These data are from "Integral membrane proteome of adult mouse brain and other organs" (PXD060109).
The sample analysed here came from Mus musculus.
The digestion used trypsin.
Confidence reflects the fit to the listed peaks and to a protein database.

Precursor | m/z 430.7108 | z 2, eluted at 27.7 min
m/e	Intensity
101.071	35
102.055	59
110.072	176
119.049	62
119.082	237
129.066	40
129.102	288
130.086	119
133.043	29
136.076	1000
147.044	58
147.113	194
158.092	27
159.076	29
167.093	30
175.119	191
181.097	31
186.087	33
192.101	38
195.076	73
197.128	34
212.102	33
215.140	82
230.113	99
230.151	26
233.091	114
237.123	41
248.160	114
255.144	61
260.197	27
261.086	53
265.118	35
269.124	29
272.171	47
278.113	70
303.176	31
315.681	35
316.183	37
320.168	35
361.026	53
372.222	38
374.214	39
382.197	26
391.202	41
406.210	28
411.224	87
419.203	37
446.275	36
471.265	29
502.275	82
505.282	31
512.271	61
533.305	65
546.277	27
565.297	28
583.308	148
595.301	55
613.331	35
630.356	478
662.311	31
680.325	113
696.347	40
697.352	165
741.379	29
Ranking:
#1 YNATYTK (near certain, 99%)
Modifications: none
Protein's organism: Mus musculus
Measured neutral mass: 859.407 Da
Residues whose order the peaks leave open: none
Marked peaks:
129.102 y1-H2O
130.086 y1-NH3
136.076 immonium Y
147.113 y1
230.151 y2-H2O
248.160 y2
261.086 b2-NH3
278.113 b2
411.224 y3
512.271 y4
565.297 y5-H2O
583.308 y5
680.325 y6-NH3
697.352 y6